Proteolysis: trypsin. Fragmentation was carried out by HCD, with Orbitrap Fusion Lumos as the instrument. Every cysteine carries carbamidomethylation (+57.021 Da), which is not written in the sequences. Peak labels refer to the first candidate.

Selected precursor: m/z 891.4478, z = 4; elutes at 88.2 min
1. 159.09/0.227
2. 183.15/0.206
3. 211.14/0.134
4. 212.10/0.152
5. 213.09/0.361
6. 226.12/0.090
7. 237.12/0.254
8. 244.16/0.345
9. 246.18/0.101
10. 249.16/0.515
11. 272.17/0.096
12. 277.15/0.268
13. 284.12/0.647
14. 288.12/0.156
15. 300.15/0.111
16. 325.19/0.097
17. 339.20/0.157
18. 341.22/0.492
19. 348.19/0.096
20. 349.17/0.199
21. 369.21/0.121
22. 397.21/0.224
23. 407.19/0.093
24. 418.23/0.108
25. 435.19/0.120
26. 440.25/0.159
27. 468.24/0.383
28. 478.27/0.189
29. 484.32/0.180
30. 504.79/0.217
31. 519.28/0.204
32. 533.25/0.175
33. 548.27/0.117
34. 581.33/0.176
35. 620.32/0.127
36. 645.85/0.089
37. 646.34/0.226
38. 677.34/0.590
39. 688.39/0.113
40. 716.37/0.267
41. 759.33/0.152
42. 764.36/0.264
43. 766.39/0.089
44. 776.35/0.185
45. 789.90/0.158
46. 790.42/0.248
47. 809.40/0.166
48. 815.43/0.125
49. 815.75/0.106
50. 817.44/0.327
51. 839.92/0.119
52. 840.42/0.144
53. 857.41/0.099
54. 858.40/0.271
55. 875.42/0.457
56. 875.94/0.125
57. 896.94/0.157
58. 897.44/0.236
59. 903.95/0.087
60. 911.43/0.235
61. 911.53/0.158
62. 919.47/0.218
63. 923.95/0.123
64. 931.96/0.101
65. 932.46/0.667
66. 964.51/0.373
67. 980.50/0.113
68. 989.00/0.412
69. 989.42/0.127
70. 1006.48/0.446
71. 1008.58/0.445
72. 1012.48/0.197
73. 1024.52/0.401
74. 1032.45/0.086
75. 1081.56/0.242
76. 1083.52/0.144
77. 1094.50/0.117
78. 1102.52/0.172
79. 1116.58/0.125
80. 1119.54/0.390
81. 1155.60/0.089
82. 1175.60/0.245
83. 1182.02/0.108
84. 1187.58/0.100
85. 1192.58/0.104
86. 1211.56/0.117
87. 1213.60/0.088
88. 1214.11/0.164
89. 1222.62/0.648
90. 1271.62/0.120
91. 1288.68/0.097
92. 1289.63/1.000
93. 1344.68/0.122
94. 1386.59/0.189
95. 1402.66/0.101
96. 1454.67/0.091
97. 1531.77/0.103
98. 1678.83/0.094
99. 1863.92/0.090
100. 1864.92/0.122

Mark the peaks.
* 159.09 = W immonium
* 183.15 = int IP-CO
* 211.14 = int IP
* 213.09 = int PD
* 284.12 = int PDA
* 288.12 = b3
* 300.15 = int DAL
* 349.17 = y3
* 397.21 = int IPDA
* 407.19 = a4
* 435.19 = b4
* 468.24 = int PDALA
* 519.28 = y5
* 548.27 = b5
* 581.33 = int PDALAI
* 620.32 = y6
* 677.34 = y7
* 759.33 = b7-NH3
* 766.39 = y14²⁺
* 776.35 = b7
* 790.42 = y8
* 839.92 = y15²⁺
* 840.42 = y15²⁺+i
* 857.41 = b8-H2O
* 858.40 = b8-NH3
* 875.42 = b8
* 903.95 = y16²⁺
* 919.47 = y9
* 923.95 = y17-NH3²⁺
* 932.46 = y17²⁺
* 980.50 = y18-NH3²⁺
* 989.00 = y18²⁺
* 1024.52 = y19²⁺
* 1102.52 = b10-NH3
* 1116.58 = y21²⁺
* 1119.54 = b10
* 1192.58 = y11
* 1214.11 = y23-NH3²⁺
* 1222.62 = y23²⁺
* 1271.62 = y12-H2O
* 1289.63 = y12
* 1344.68 = y25²⁺
* 1402.66 = b13
* 1531.77 = y14
* 1678.83 = y15
* 1863.92 = y17
* 1864.92 = y17+i

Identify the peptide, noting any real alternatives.
  TADFINNVMIPDALAIGQFNKPWSEIGTGLSDK (secure, 99%)